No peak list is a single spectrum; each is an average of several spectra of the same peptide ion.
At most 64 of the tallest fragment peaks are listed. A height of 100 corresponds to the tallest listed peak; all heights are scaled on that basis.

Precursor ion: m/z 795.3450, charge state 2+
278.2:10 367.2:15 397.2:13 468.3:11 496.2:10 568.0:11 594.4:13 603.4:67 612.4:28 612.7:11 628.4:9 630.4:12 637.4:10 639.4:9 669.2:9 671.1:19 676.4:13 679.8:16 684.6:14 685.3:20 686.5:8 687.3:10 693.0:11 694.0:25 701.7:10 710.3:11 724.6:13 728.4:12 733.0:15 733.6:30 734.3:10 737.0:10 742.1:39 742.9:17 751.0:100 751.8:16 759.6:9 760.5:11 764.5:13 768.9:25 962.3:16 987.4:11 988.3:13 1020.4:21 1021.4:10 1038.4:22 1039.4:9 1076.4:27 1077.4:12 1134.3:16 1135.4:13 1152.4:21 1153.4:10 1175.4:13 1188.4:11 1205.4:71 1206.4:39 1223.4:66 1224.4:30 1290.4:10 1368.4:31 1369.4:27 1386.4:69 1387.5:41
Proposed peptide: EGLDVNSHGENAYNA
Certainty: very high, 99%
Monoisotopic mass: 1588.6754 Da; Share of listed intensity explained: 47%; Bonds covered: 9 of 14; Protein: Ammonium transporter AmtB (amtB, P69681); Location: 414-428; Order taken from the database: E1-L3, S7-E10
Peaks accounted for:
751.0: b14++
1205.4: b12-H2O
1386.4: b13
1223.4: b12
1387.5: b13 isotope
1206.4: b12-H2O isotope
1224.4: b12 isotope
1076.4: y10
1038.4: b10
1152.4: b11
1020.4: b10-H2O
962.3: y9
367.2: y3
1175.4: y11
1077.4: y10 isotope
496.2: b5-H2O
1153.4: b11 isotope
1021.4: b10-H2O isotope
1290.4: y12
687.3: a7
1039.4: b10 isotope

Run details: The sample was prepared from Escherichia coli. Peptide fragmentation: CID. Fragment m/z values are accurate only to about 0.5.